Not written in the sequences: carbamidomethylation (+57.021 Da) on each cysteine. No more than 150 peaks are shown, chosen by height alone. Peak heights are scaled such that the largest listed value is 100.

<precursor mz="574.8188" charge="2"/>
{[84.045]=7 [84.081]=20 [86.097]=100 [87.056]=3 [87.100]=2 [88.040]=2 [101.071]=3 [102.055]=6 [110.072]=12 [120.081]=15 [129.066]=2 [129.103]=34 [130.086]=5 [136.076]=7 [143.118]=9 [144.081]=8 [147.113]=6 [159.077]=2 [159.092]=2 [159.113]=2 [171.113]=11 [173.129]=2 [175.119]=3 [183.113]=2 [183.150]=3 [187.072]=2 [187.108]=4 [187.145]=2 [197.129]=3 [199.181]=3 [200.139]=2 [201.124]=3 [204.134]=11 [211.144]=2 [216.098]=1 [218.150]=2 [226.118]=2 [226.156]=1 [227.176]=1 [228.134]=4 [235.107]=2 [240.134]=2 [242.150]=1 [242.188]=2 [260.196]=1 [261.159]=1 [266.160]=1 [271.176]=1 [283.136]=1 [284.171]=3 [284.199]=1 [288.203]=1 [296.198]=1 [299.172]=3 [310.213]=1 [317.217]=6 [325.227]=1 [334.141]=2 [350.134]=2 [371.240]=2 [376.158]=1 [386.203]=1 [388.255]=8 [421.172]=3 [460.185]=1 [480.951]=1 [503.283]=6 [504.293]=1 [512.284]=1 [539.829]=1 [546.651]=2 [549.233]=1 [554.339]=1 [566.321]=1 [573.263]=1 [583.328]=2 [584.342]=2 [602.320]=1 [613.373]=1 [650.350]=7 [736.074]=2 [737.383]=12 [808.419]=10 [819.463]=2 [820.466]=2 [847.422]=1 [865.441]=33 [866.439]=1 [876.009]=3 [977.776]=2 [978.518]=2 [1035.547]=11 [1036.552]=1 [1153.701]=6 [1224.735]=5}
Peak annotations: no assignments
Match: unidentified
Neutral mass: 1147.623 Da

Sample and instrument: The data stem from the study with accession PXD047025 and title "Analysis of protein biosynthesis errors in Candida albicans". Sample species: Candida albicans. Sample details: strain: T0; genotype: wild type; material: cells; medium: YPD; time: exponential phase (OD 1.0-1.5). Proteins were digested with trypsin. The peptides were measured on Q Exactive.